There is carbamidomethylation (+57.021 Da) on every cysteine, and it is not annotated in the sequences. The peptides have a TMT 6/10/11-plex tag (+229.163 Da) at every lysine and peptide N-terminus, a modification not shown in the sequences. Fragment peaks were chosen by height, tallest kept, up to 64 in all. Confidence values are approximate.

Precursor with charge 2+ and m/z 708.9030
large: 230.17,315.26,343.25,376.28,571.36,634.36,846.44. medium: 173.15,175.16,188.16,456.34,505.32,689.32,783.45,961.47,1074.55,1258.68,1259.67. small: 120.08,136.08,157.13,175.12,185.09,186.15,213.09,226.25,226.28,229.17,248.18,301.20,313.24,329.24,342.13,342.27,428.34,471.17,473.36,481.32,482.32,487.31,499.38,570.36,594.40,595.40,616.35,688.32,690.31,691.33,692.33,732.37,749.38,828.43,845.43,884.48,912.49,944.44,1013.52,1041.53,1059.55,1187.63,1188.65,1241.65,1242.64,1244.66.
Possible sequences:
  IIDPDEEK, probability 99%
PTMs: only the fixed ones
Error: +0.1 ppm
Matched intensity: 79%
Bond coverage: 7 of 7
Protein match: RING-type E3 ubiquitin-protein ligase PPIL2 (PPIL2, Q13356)
Location: 181-188
Species: Homo sapiens
Neutral mass: 1415.791 Da
Residues the ladder does not order: none
Peak labels:
230.17 intact tag
846.44 y5
571.36 b3
343.25 b1
315.26 a1
634.36 y3
376.28 y1
456.34 b2
961.47 y6
1074.55 y7
505.32 y2
783.45 b5
749.38 y4
912.49 b6
428.34 a2
616.35 y3-H2O
1041.53 b7
213.09 int DP
828.43 y5-H2O
342.13 int PDE
471.17 int PDEE
487.31 y2-H2O
944.44 y6-NH3
185.09 int DP-CO

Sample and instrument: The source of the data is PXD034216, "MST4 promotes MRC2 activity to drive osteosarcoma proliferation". Source organism: Homo sapiens. Protein digestion was performed with trypsin. Run on Orbitrap Fusion, fragmented with HCD.